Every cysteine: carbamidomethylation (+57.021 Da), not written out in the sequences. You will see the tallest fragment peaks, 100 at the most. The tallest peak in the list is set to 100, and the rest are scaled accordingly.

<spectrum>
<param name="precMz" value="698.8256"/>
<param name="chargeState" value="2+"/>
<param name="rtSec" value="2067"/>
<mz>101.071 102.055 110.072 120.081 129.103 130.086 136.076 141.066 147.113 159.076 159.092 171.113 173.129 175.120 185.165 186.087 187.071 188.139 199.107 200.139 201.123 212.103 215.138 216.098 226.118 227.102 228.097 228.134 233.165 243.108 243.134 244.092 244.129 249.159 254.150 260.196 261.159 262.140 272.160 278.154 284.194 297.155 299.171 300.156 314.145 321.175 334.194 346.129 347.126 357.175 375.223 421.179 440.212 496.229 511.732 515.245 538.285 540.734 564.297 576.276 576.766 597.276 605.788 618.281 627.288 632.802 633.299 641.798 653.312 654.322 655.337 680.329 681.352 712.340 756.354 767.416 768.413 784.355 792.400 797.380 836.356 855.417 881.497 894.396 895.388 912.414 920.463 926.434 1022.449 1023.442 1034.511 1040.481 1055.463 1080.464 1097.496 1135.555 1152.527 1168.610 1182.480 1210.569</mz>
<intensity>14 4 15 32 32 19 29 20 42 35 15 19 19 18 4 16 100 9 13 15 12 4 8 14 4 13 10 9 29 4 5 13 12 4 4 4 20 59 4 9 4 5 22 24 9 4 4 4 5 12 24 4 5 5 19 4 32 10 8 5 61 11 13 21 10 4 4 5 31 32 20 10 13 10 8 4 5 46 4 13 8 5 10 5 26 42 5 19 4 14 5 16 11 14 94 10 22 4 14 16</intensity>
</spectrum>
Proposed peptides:
- GELGQQMDYIDK (99%)
Elemental formula: C59H93N15O22S
Calculated mass: 1395.6340 Da
Cleavages seen: 10 of 11
Source protein: Carboxylic ester hydrolase (PSYICH_LOCUS13984, A0A9P0D9K3)
Species: Psylliodes chrysocephalus
Measured neutral mass: 1395.637 Da
Order not fixed by the main ion series: G1-E2
Matched peaks: 101.07 (Imm-Q); 102.06 (Imm-E); 129.10 (y1-H2O); 130.09 (y1-NH3); 136.08 (Imm-Y); 147.11 (y1); 159.08 (a2); 171.11 (int(LG)); 186.09 (int(GQ)); 187.07 (b2); 215.14 (int(EL-CO)); 243.13 (int(EL)); 244.13 (y2-H2O); 262.14 (y2); 272.16 (a3); 299.17 (int(LGQ)); 300.16 (b3); 314.15 (int(GQQ)); 357.18 (b4); 375.22 (y3); 511.73 (y8-H2O(2+)); 538.29 (y4); 540.73 (y9-NH3(2+)); 597.28 (y10-NH3(2+)); 605.79 (y10(2+)); 653.31 (y5); 784.36 (y6); 894.40 (y7-H2O); 895.39 (y7-NH3); 912.41 (y7); 1022.45 (y8-H2O); 1023.44 (y8-NH3); 1040.48 (y8); 1080.46 (y9-NH3); 1097.50 (y9); 1210.57 (y10)

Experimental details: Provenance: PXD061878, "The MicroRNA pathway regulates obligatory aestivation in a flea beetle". The analysed material came from Psylliodes chrysocephalus. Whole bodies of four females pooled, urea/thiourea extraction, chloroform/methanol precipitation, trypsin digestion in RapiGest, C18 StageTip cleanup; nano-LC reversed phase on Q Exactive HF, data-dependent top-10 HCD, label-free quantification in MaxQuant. Experimental condition: material: whole body, adult females (pool of 4). Enzymatic digestion was performed using trypsin. The spectra were recorded with HCD fragmentation.